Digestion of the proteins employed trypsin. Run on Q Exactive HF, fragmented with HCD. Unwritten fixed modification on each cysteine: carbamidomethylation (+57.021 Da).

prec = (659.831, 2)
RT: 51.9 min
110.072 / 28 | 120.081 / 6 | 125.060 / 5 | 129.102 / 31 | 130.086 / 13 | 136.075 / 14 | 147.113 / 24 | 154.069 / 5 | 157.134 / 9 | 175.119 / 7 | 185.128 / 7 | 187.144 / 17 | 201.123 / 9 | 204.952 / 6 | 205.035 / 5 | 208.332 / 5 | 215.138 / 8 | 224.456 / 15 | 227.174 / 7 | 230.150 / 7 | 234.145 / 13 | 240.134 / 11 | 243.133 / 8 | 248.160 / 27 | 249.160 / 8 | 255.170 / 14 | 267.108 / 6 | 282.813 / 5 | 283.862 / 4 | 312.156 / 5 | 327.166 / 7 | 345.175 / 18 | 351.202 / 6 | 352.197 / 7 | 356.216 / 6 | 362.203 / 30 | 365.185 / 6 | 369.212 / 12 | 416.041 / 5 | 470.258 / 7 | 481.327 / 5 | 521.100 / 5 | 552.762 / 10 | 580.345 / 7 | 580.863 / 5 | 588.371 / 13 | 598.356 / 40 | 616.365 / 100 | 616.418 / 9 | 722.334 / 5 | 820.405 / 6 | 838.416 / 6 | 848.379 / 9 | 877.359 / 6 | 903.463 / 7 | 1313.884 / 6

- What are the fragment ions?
  129.10 y(1)-H2O, 110.07 immonium H, 147.11 y(1), 187.14 a(2), 234.15 y(2), 130.09 y(1)-NH3, 552.76 y(10)^2+, 215.14 b(2), 903.46 y(9)-CH4SO, 352.20 b(3), 365.19 y(3), 838.42 y(8), 820.41 y(8)-H2O

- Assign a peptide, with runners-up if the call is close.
  TIHEALM(+15.99)AAMSK
How sure: 95%